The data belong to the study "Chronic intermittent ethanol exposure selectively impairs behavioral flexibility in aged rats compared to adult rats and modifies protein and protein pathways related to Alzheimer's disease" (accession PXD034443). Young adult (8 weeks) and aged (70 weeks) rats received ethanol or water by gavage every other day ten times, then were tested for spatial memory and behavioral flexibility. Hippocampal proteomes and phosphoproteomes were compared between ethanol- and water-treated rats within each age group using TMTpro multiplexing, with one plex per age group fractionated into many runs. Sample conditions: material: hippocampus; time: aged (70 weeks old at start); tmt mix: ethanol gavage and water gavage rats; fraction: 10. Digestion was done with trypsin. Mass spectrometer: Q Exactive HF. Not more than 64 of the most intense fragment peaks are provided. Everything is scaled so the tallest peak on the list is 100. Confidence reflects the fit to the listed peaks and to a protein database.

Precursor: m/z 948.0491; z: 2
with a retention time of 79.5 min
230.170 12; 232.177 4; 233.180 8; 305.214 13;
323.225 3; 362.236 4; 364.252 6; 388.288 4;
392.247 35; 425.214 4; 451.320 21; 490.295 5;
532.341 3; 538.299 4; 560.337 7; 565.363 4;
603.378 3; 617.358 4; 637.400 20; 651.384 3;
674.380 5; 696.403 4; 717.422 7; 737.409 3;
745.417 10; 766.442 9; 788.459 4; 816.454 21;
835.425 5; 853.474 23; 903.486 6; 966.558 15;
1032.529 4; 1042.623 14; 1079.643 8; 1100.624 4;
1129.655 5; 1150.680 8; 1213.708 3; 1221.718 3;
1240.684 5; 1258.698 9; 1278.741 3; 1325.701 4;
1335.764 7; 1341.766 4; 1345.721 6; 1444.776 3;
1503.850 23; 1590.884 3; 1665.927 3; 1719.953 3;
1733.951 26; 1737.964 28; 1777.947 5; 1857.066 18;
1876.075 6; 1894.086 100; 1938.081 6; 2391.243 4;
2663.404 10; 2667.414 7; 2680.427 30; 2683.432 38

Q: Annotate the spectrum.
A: y_1 = 451.32, y_2 = 637.40, y_3 = 766.44, y_4 = 853.47, y_5 = 966.56, y_6 = 1079.64, y_7 = 1150.68, y_8 = 1221.72, y_9 = 1278.74, y_10 = 1335.76, y_12 = 1503.85, b_1 = 392.25, b_3 = 560.34, b_4 = 617.36, b_5 = 674.38, b_6 = 745.42, b_7 = 816.45, b_9 = 1042.62, b_10 = 1129.66, b_11 = 1258.70, b_12 = 1444.78, b_11-H2O = 1240.68, a_1 = 364.25, a_3 = 532.34, int. PAGGAA = 425.21, intact tag = 305.21

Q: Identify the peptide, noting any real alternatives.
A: [TMTpro]-SPAGGAALLSEWK[TMTpro] (prob. 0.99)
Further peaks fit a co-eluting peptide: [TMTpro]-GQLNADEISLRPAQSFLMNK[TMTpro] [z=3] - b_2 = 490.30, y_2 = 565.36, b_3 = 603.38, y_3 = 696.40, b_4 = 717.42, b_5 = 788.46, b_6 = 903.49, b_7 = 1032.53, b_10 = 1345.72, y_14 = 1938.08